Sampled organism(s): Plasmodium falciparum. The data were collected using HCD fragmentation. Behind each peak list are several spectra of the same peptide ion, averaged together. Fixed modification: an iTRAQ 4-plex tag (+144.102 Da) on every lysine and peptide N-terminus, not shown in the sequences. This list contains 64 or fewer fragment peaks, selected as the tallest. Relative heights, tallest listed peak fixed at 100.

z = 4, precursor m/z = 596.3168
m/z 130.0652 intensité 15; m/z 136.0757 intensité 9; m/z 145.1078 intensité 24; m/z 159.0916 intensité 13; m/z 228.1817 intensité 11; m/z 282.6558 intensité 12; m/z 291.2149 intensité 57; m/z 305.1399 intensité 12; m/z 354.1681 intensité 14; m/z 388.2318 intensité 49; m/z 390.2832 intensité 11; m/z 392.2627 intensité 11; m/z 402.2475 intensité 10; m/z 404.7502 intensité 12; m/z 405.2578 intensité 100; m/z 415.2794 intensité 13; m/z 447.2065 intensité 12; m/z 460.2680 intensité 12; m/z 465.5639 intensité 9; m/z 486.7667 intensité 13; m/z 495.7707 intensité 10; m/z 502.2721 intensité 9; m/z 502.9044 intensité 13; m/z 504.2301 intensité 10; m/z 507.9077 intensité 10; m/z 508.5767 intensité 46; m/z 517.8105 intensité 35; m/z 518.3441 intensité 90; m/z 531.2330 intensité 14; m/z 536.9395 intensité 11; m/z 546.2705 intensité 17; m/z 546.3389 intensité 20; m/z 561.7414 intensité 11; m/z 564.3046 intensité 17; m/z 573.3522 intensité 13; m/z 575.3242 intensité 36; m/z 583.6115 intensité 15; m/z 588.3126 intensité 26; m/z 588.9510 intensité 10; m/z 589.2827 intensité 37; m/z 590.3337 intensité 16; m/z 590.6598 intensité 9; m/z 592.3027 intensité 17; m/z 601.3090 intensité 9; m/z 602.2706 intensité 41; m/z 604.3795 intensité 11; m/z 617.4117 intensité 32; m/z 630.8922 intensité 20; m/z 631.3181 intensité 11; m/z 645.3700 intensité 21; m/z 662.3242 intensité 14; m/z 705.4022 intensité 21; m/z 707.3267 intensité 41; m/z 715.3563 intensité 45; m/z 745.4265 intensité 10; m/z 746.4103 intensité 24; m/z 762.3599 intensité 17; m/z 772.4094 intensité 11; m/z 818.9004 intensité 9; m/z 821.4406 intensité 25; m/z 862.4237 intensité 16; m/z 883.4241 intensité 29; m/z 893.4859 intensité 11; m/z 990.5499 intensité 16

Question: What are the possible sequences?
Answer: FYHDWNDKEIEVLNK
Match confidence: secure, 99%
Next best: none

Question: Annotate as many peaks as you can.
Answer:
mz,ion
405.2578,y2
518.3441,y3
291.2149,y1
388.2318,y2-NH3
508.5767,b9+++
707.3267,b4
589.2827,b11+++
617.4117,y4
883.4241,b11++
145.1078,whole tag
630.8922,y8++
546.2705,b10+++
564.3046,a3
592.3027,b3
762.3599,b9++
354.1681,b4++
159.0916,immonium W
447.2065,b5++
561.7414,b7++
631.3181,NDKE internal
504.2301,b6++
402.2475,KE internal
745.4265,y10++
136.0757,immonium Y
502.2721,NDK internal
818.9004,b10++
465.5639,b8+++

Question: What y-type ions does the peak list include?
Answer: y1, y2, y3, y4, y8 and y10.